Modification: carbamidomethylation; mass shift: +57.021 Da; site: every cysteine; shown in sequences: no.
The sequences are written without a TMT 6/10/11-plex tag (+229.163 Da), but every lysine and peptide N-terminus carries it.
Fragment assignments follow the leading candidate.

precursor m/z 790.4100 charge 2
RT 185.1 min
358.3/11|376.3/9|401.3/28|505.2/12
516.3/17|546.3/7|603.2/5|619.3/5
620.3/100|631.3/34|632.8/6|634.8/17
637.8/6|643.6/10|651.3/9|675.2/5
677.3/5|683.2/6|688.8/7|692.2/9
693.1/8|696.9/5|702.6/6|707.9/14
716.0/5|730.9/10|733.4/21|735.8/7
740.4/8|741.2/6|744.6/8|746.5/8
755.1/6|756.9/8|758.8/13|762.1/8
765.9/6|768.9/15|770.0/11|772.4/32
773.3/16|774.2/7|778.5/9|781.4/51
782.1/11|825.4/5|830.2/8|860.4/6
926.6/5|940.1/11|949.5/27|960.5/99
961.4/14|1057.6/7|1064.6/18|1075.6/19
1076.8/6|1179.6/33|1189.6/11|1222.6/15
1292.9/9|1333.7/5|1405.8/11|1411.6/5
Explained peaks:
358.3  b1
401.3  y3
505.2  b2
516.3  y4
603.2  b3-NH3
620.3  b3
631.3  y5
733.4  b4
746.5  y6
781.4  p-H2O^2
949.5  b6
960.5  y8
961.4  y8+i
1057.6  y9-H2O
1064.6  b7
1075.6  y9
1179.6  b8
1222.6  y10
1405.8  b10
Ranked matches:
1) QFN[Deamidated]LTDDDLLR - almost certain, 99%
PTMs: deamidation on N3
Formula: C66[13C]4H111N16[15N]O24
Monoisotopic mass: 1578.8092 Da
Cleavages seen: 9 of 10
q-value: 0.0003
Species: Rattus norvegicus
Neutral mass: 1578.805 Da
Residues whose order the peaks leave open: none

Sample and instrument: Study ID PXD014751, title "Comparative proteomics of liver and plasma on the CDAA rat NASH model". The biological material was derived from Rattus norvegicus. Sample conditions: strain: Han Wistar (RjHan:WI); time: 12 weeks on diet; diet: CDAA and CSAA animals mixed in one TMT plex. The proteins had been digested by trypsin. Data were collected with CID fragmentation on Orbitrap Fusion Lumos. Expect fragment mass errors of up to 0.5 m/z.